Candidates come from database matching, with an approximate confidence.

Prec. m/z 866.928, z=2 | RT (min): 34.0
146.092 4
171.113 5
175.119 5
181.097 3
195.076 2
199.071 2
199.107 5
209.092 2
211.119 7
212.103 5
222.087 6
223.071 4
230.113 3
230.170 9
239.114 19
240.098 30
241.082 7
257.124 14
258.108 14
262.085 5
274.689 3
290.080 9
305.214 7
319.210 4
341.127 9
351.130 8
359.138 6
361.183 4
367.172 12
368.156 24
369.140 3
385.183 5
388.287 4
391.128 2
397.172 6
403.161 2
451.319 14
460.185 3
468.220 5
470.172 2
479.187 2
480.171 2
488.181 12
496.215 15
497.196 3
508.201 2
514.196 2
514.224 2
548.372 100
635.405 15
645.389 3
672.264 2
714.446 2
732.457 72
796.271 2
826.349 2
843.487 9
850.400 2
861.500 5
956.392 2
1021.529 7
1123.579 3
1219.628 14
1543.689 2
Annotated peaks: 451.319 is y1 +K[+304.2071], 548.372 is y2 +P, 635.405 is y3 +S, 732.457 is y4 +P, 861.500 is y5 +E, 1021.529 is y6 +C[+57.0215], 1219.628 is y8 +PT, 257.124 is b2 +QQ, 385.183 is b3 +Q, 514.224 is b4 +E, 714.446 is y4-H2O, 843.487 is y5-H2O, 239.114 is b2-H2O, 240.098 is b2-NH3, 367.172 is b3-H2O, 368.156 is b3-NH3, 496.215 is b4-H2O, 497.196 is b4-NH3, 171.113 is PT-CO internal, 181.097 is PT-H2O internal, 199.107 is PT internal, 230.113 is QE-CO internal, 258.108 is QE internal, 262.085 is TC[+57.0215] internal, 290.080 is C[+57.0215]E internal, 341.127 is PTC[+57.0215]-H2O internal, 359.138 is PTC[+57.0215] internal, 391.128 is TC[+57.0215]E internal, 488.181 is EPTC[+57.0215] internal, 672.264 is PTC[+57.0215]EPS internal, 305.214 is tag ion
Proposed sequence: QQQEPTC[+57.0215]EPSPK[+304.2071] (prob. 0.99)
Mods: carbamidomethylation on C7 and a TMTpro tag on K12
Molecular formula: C66[13C]7H118N18[15N]2O26S
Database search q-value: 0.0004
Protein match: High mobility group protein HMGI-C (Hmga2, P52927)
Position in protein: 35-46
Observed mass: 1731.841 Da

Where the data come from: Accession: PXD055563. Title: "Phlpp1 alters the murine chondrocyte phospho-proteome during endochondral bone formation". This sample is of Mus musculus origin. Sample details: material: chondrocytes; extract: total protein (unenriched); fraction: 06. The proteins were cleaved with trypsin. MS used: Orbitrap Fusion Lumos.